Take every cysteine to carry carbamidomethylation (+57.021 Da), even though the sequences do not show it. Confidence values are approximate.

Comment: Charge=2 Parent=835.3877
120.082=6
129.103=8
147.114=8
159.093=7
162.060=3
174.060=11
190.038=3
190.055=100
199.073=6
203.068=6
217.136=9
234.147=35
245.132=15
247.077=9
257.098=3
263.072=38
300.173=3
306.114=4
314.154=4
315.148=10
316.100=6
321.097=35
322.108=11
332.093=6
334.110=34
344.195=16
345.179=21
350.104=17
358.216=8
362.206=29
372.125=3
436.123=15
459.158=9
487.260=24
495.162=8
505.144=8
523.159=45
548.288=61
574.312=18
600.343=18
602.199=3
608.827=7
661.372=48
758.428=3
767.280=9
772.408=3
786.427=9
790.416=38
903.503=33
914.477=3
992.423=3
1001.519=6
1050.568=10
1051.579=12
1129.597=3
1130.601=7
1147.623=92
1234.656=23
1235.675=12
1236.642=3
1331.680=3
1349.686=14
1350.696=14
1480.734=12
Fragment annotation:
ion	m/z
y1	147.114
y2	234.147
y3	362.206
y4	548.288
y5	661.372
y6	790.416
y7	903.503
y8	1050.568
y9	1147.623
y9(2+)	574.312
y10	1234.656
y11	1349.686
y12	1480.734
b1	190.055
b2	321.097
b3	436.123
b4	523.159
b6	767.280
y1-H2O	129.103
y3-H2O	344.195
y3-NH3	345.179
y6-H2O	772.408
y9-NH3	1130.601
y10-H2O(2+)	608.827
y11-H2O	1331.680
b2-CH4SO	257.098
b3-CH4SO	372.125
b4-CH4SO	459.158
b4-H2O	505.144
b5-H2O	602.199
a1	162.060
a4	495.162
internal-DS	203.068
internal-PF-CO	217.136
internal-PF	245.132
internal-MD	247.077
internal-LW	300.173
internal-WQ	315.148
internal-MDS-H2O	316.100
internal-MDS	334.110
internal-PFL	358.216
internal-PFLE	487.260
internal-PFLEL	600.343
internal-PFLELW	786.427
imm(F)	120.082
imm(W)	159.093
y8 isotope	1051.579
y11 isotope	1350.696
Plausible peptides:
- (ac)-M(ox)MDSPFLELWQSK (95%)
PTMs: acetylation on the N-terminus and oxidation on M1; Formula: C75H112N16O23S2; Theoretical neutral mass: 1668.7528 Da; Intensity explained: 87%; From protein: Mechanosensitive cation channel TMEM63A (TMEM63A, O94886); Precursor neutral mass: 1668.761 Da

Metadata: The analysed material came from Homo sapiens. Protein digestion was performed with trypsin. Precursors were fragmented using HCD.